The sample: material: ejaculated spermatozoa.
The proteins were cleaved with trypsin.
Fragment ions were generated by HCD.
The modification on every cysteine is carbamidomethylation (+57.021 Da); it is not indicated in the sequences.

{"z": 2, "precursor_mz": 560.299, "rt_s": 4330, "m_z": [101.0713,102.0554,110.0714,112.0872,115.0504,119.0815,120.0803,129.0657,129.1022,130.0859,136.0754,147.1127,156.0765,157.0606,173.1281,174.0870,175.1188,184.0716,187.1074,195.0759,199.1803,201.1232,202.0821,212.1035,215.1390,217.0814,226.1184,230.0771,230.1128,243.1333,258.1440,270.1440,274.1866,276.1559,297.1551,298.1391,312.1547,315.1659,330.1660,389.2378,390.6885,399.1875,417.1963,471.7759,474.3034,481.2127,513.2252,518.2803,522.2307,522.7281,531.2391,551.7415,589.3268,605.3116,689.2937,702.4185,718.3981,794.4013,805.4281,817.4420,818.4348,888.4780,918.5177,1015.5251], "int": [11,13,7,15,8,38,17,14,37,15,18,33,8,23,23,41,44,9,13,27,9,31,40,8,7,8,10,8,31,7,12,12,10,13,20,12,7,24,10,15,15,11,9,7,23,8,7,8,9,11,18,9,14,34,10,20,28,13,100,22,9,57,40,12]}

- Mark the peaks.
  y1 +K = 147.1127; y2 +E = 276.1559; y3 +I = 389.2378; y4 +E = 518.2803; y5 +S = 605.3116; y6 +L = 718.3981; y7 +S = 805.4281; y8 +L = 918.5177; b2 +NS = 202.0821; b3 +L = 315.1659; y1-H2O = 129.1022; y1-NH3 = 130.0859; y2-H2O = 258.1440; b2-H2O = 184.0716; b3-H2O = 297.1551; b3-NH3 = 298.1391; a2 = 174.0870; internal-LSE-H2O = 312.1547; internal-LSE = 330.1660; internal-SLSE = 417.1963; imm. E = 102.0554

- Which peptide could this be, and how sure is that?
  NSLSLSEIEK (almost certain)

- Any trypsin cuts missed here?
  No.

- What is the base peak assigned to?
  That peak, m/z 805.4281, is y7: the last 7 residues (SLSEIEK), charge 1+.

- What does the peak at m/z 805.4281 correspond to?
  Assignment for m/z 805.4281: y7, i.e. the last 7 residues (SLSEIEK), charge 1+.

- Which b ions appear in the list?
  b2 and b3.